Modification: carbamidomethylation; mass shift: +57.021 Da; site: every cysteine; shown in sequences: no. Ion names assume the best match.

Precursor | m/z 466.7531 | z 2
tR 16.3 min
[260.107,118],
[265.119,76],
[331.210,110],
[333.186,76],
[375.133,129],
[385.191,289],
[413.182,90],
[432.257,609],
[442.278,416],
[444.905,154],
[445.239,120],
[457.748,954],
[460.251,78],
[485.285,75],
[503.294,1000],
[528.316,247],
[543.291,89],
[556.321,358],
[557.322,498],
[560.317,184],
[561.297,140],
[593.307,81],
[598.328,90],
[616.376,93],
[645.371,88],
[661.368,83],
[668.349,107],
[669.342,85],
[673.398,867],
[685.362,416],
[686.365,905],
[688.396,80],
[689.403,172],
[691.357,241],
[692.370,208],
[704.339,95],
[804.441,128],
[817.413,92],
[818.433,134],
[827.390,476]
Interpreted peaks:
260.107 b2
331.210 y3
413.182 b4-NH3
432.257 y4
457.748 precursor-H2O^2
485.285 y5-H2O
503.294 y5
616.376 y6
673.398 y7
804.441 y8
Interpretation: QMGIATVGR (high, 99%)
Calculated mass: 931.4909 Da
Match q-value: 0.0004
Observed mass: 931.492 Da
Looks chimeric with: NMENPLGR [z=2] - b3 375.133, y4 442.278, y5 556.321, y6 685.362

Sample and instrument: The sample material stems from Myxococcus xanthus DK 1622. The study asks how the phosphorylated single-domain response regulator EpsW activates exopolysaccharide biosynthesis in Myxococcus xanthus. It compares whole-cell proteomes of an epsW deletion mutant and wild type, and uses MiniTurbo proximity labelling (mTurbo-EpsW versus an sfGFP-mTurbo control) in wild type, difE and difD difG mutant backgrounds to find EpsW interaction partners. Conditions of this sample: strain: DK1622 background; material: cells. Peptides were produced with trypsin as the protease. Which instrument and fragmentation? Orbitrap Exploris 480 and HCD.